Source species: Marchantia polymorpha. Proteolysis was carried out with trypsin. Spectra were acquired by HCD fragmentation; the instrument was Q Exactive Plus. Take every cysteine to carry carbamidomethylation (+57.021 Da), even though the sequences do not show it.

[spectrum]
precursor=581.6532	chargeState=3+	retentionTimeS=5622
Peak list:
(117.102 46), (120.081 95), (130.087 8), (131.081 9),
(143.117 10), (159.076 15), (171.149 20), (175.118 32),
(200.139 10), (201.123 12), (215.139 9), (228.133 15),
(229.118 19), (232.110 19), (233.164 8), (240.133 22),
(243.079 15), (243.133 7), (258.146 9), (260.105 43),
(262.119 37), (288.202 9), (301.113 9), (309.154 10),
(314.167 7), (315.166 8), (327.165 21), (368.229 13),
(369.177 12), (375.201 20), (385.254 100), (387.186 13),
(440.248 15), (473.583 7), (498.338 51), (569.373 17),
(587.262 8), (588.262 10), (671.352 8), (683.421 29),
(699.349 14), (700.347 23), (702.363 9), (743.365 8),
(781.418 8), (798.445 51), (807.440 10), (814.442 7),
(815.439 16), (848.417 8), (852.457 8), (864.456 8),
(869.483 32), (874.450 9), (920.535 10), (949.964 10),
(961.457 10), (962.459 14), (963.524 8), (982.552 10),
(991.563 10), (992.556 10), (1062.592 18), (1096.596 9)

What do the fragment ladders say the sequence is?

In neutral form, the 3+ precursor at m/z 581.6532 has a mass of 1741.938 Da.

In the y series, reading runs from the C-terminus and begins at water plus a proton (19.018):
y1 175.118: +156.100 = R
y2 288.202: +113.084 = L/I
y3 385.254: +97.052 = P
y4 498.338: +113.084 = L/I
y5 569.373: +71.035 = A
y6 683.421: +114.048 = N
y7 798.445: +115.024 = D
y8 869.483: +71.038 = A
y9 982.552: +113.069 = L/I
y10 1096.596: +114.044 = N
MH+ minus the last y ion: 646.35 = a gap of unknown composition

We read the b series from the N-terminus, starting from a proton (1.007):
b2 159.076: +158.069 = possibly A + S, or G + T (order not shown)
b3 258.146: +99.070 = V
b4 387.186: +129.040 = E
b 874.450: +487.264 = a gap of unknown composition

Given the precursor mass, the b ion at 387.186 and the y ion at 1096.596 break bonds that are 260.17 apart: possibly F + L/I (order not shown)

These singly charged ions give only part of the sequence: {158.069}VE{260.17}NLADNALPLR. L stands for leucine or isoleucine, which have the same mass.

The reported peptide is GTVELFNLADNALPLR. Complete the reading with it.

The gap of 158.069 is GT, calculated 158.069.
The gap of 260.17 is LF, calculated 260.152.
Total: 1741.936 Da calculated, 1741.938 Da from the precursor.

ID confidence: 0.99
Annotated peaks:
175.118  y1
288.202  y2
385.254  y3
498.338  y4
569.373  y5
683.421  y6
798.445  y7
869.483  y8
982.552  y9
1096.596  y10
159.076  b2
258.146  b3
387.186  b4
874.450  b8
368.229  y3-NH3
781.418  y7-NH3
852.457  y8-NH3
240.133  b3-H2O
369.177  b4-H2O
743.365  b7-H2O
131.081  a2
200.139  int. NL-CO
201.123  int. TV
215.139  int. EL-CO
228.133  int. NL
229.118  int. VE
243.133  int. EL
262.119  int. FN
301.113  int. ADN
375.201  int. LFN
120.081  F immonium